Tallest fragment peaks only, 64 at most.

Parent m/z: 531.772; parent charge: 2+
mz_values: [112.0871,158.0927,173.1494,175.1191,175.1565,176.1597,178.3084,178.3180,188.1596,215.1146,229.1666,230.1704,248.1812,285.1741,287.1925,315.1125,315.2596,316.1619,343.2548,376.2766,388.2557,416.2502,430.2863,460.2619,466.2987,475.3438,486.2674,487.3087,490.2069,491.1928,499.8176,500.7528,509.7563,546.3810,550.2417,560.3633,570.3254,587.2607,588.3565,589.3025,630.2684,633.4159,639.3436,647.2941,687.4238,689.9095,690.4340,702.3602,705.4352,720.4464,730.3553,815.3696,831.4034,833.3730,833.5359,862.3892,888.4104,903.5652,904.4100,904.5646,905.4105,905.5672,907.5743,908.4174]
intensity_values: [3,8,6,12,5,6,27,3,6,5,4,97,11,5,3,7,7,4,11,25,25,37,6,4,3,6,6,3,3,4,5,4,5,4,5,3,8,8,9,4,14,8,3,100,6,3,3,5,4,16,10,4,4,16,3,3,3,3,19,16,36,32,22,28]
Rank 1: (tmt)-WPGC(cam)TGR - 0.99
Molecular formula: C43[13C]4H72N13[15N]O12S | Share of listed intensity explained: 45% | Bond coverage: 6 of 6 | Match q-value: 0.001 | Residues the ladder does not order: none
Peaks accounted for:
mz,ion
175.1191,y1
550.2417,y5
647.2941,y6
416.2502,b1
570.3254,b3
730.3553,b4
831.4034,b5
158.0927,y1-NH3
215.1146,y2-NH3
316.1619,y3-NH3
630.2684,y6-NH3
388.2557,a1
702.3602,a4
315.1125,PGC(cam) internal
112.0871,Imm-R-NH3
230.1704,cleaved tag

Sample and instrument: The sample derives from Arabidopsis thaliana. Sample details: strain: Col-4; material: seedlings; genotype: wild type; medium: half-strength Murashige and Skoog, 1% sucrose, agar; fraction: 5. Enzymatic digestion was performed using trypsin. Instrument used: Orbitrap Fusion Lumos. Fragmentation used: HCD.